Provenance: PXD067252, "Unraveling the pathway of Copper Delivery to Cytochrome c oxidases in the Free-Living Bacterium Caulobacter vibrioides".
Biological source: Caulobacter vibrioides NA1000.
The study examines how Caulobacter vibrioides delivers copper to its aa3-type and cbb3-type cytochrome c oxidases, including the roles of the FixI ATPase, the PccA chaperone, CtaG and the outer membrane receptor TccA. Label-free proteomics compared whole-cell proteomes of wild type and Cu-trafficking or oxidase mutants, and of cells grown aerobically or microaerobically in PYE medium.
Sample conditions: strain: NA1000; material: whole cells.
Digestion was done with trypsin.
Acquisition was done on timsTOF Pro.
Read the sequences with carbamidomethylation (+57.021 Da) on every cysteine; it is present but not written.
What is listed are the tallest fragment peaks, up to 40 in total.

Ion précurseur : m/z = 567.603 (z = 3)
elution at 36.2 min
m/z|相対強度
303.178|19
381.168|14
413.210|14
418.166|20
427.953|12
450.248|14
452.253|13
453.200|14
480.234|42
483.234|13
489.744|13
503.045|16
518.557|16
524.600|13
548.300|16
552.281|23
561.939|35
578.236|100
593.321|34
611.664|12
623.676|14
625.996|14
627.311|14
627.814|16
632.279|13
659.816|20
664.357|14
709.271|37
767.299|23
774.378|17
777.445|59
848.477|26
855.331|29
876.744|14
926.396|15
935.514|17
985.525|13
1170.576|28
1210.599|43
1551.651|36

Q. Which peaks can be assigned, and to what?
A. 303.178 [y3 +AGR] | 578.236 [y5 +CD] | 709.271 [y6 +M] | 381.168 [b3 +GWH] | 480.234 [b4 +V] | 593.321 [b5 +I] | 777.445 [b7 +LA] | 848.477 [b8 +A] | 935.514 [b9 +S] | 418.166 [y8-H2O^2] | 561.939 [parent-NH3^3]

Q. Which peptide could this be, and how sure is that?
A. GWHVILAASGMCDAGR (almost certain)